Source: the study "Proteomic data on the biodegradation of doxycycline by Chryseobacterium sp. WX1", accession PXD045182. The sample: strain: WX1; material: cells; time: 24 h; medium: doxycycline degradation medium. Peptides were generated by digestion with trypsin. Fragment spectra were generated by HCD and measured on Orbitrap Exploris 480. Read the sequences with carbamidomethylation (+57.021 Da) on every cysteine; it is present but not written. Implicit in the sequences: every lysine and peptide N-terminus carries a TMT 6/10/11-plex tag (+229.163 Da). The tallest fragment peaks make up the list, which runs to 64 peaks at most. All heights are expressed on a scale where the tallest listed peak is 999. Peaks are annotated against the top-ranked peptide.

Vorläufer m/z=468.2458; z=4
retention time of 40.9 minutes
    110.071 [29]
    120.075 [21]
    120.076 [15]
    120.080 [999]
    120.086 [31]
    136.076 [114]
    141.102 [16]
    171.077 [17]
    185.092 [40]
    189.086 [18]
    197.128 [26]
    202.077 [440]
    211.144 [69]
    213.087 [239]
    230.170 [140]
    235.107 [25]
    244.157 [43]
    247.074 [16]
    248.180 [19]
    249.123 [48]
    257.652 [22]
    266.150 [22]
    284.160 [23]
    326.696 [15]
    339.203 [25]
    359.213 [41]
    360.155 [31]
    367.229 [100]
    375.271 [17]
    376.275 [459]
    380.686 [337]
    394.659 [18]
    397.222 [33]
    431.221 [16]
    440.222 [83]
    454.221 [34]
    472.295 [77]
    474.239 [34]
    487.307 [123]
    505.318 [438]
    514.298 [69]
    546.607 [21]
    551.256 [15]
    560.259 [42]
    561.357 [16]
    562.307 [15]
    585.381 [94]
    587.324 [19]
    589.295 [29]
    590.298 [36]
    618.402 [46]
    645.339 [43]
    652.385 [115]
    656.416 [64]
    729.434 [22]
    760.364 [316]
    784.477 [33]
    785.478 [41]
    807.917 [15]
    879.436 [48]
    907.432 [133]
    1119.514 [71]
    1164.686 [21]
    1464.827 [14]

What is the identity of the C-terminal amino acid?
K = lysine.

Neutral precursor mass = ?
With 1.00728 as the proton mass, (m/z − 1.00728) × 4 = 1868.954 Da.

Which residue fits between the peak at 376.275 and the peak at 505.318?
Here the gap is 129.043, a match for glutamate (E) with its residue mass of 129.043.

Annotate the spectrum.
376.275 -> y1, 505.318 -> y2, 652.385 -> y3, 326.696 -> y3^2+, 367.229 -> b1, 514.298 -> b2, 257.652 -> b2^2+, 645.339 -> b3, 760.364 -> b4, 380.686 -> b4^2+, 907.432 -> b5, 454.221 -> b5^2+, 1119.514 -> b7, 560.259 -> b7^2+, 487.307 -> y2-H2O, 244.157 -> y2-H2O^2+, 551.256 -> b7-H2O^2+, 879.436 -> a5, 185.092 -> int. PD-CO, 213.087 -> int. PD, 247.074 -> int. MD, 360.155 -> int. DFP, 110.071 -> imm H, 120.080 -> imm F, 230.170 -> whole tag

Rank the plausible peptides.
HFMDFPDVFEK [99%]